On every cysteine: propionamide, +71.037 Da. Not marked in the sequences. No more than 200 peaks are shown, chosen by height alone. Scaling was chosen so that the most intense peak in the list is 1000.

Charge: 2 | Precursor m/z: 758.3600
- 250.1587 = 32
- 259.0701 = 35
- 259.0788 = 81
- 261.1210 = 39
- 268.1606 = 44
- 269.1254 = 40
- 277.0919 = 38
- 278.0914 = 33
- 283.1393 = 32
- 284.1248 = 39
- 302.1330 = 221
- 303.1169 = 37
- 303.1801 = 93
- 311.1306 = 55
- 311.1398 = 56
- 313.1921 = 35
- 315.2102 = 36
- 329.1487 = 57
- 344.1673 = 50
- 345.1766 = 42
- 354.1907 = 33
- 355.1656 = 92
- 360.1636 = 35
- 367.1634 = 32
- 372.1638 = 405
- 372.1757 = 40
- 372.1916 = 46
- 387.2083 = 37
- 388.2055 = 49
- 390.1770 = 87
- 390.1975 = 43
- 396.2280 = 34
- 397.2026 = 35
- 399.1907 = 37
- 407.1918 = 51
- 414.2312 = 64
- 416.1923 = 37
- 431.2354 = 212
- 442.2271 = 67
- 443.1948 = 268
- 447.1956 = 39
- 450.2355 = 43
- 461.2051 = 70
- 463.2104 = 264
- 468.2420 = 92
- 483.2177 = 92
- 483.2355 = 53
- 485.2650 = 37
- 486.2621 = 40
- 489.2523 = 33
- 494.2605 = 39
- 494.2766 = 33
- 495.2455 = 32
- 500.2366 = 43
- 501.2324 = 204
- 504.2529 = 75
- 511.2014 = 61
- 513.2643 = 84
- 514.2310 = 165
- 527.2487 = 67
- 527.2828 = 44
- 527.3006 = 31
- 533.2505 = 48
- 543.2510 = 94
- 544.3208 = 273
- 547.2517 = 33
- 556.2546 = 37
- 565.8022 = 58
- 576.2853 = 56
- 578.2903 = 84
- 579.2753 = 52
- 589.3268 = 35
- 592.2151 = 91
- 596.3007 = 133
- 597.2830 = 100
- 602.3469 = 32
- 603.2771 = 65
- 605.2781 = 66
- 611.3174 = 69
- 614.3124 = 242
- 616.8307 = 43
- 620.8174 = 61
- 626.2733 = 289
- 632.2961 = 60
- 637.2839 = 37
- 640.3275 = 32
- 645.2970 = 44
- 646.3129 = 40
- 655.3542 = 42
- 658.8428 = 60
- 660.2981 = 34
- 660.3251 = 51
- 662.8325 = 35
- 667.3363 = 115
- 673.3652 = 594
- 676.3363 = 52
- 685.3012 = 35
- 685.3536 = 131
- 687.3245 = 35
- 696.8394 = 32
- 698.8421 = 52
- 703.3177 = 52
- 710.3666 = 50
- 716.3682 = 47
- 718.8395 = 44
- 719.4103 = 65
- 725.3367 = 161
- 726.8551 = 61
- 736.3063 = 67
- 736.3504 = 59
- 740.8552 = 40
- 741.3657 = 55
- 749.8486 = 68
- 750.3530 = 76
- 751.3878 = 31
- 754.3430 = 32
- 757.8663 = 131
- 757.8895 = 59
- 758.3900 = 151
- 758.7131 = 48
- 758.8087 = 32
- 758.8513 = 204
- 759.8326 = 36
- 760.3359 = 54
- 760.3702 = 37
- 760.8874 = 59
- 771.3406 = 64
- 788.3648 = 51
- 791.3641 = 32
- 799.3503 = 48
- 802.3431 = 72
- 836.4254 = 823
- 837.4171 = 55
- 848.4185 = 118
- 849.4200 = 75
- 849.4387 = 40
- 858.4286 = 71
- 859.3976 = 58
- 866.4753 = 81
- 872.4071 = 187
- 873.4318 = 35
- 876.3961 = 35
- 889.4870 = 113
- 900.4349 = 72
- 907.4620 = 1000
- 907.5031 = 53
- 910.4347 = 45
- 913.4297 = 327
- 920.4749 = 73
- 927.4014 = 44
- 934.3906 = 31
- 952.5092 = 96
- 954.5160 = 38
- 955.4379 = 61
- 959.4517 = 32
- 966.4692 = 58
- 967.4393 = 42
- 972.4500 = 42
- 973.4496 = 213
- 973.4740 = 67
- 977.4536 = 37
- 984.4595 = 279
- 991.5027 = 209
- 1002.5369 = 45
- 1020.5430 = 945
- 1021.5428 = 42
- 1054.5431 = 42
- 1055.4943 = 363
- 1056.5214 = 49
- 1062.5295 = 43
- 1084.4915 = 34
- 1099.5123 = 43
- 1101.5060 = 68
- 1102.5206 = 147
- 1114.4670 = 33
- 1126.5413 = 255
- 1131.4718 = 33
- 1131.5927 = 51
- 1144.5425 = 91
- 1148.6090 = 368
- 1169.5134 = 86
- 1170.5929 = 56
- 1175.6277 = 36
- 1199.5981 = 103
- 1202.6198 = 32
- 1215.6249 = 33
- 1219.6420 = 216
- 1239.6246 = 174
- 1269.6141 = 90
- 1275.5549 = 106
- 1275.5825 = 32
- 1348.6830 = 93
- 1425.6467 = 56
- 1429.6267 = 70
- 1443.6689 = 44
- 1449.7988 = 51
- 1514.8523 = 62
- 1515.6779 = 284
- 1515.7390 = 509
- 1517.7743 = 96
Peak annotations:
ion	m/z
y5	611.3174
y7	913.4297
y8	984.4595
y9	1055.4943
y10	1126.5413
y11	1239.6246
b3	390.1770
b4	461.2051
b6	603.2771
y8-NH3	967.4393
y9-CH4SO	991.5027
y11-CH4SO	1175.6277
b2-H2O	259.0788
b3-H2O	372.1638
b4-H2O	443.1948
b5-CH4SO	468.2420
b5-H2O	514.2310
prec-NH3++	749.8486
prec-NH3++ isotope	750.3530
Call: EM[Oxidation]LAAACQM[Oxidation]FLGK
Confidence: very strong
Elemental formula: C64H106N16O20S3
Monoisotopic mass: 1514.6931 Da
Intensity explained: 16%
Bond coverage: 6 of 12
Taxon: Homo sapiens
Precursor neutral mass: 1514.705 Da
Residues whose order the peaks leave open: E1-M2, C7-Q8, M9-K13

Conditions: Sample origin: Homo sapiens. Experimental condition: material: cerebral cortex; clinical group: chronic traumatic encephalopathy; extract: sarkosyl-insoluble fraction. Peptides were generated by digestion with trypsin. The data come from timsTOF Pro.